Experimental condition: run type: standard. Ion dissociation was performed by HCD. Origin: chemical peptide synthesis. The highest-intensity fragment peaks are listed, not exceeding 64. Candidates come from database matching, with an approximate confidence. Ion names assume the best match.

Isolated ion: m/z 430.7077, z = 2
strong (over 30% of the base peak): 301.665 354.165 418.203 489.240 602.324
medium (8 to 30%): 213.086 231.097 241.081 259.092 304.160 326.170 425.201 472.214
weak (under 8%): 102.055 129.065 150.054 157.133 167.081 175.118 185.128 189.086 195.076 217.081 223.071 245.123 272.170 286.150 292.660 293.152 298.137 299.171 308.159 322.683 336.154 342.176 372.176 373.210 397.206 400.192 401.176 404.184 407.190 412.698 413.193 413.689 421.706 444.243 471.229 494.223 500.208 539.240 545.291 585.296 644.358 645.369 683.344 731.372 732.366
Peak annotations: y1 +R at 175.118, y2 +E at 304.160, y3 +N at 418.203, y4 +A at 489.240, y4++ at 245.123, y5 +L at 602.324, y5++ at 301.665, y6 +E at 731.372, b2 +EE at 259.092, b3 +L at 372.176, y2-H2O at 286.150, y3-H2O at 400.192, y3-NH3 at 401.176, y4-H2O at 471.229, y4-NH3 at 472.214, y5-NH3 at 585.296, y5-H2O++ at 292.660, y5-NH3++ at 293.152, b2-H2O at 241.081, b3-H2O at 354.165, b4-H2O at 425.201, b5-H2O at 539.240, a1 at 102.055, a2 at 231.097, precursor-H2O++ at 421.706, LA-CO internal at 157.133, LA internal at 185.128, LAN internal at 299.171
Sequence: EELANER - 0.99
PTMs: none
Observed mass: 859.401 Da
Stretches of unproven order: none